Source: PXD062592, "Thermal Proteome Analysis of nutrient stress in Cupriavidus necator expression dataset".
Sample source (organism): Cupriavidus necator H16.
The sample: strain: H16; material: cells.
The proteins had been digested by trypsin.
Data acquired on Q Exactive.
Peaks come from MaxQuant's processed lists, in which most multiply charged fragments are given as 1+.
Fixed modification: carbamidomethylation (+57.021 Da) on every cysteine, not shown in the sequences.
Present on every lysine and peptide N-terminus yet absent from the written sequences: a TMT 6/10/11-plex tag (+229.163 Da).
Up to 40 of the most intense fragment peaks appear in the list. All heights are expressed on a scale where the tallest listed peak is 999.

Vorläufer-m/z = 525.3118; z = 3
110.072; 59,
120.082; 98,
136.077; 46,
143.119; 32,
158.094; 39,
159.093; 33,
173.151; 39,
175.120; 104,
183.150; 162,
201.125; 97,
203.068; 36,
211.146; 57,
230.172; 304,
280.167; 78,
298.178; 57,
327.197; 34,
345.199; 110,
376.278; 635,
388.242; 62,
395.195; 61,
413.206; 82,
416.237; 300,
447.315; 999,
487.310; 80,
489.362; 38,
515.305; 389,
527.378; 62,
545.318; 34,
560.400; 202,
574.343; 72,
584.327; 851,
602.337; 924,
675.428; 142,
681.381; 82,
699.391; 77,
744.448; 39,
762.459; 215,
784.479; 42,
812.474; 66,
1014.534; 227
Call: DAVSPLSDLAK - confident
Elemental formula: C64[13C]8H122N14[15N]2O22; Monoisotopic mass: 1572.9129 Da; Mass error: +0.4 ppm; Matched intensity: 90%; Organism: Cupriavidus necator; Precursor neutral mass: 1572.914 Da
Assigned peaks: 447.32 [y2], 602.34 [b4], 584.33 [b4-H2O], 376.28 [y1], 515.31 [b3], 230.17 [whole tag], 416.24 [b2], 1014.53 [b8], 762.46 [y5], 560.40 [y3], 183.15 [int. PL-CO], 675.43 [y4], 345.20 [b1], 201.13 [int. LS], 681.38 [b5-H2O], 413.21 [int. PLSD], 487.31 [a3], 280.17 [int. SPL-H2O], 699.39 [b5], 574.34 [a4], 812.47 [b6], 388.24 [a2], 211.15 [int. PL], 298.18 [int. SPL], 784.48 [a6], 744.45 [y5-H2O], 203.07 [int. SD]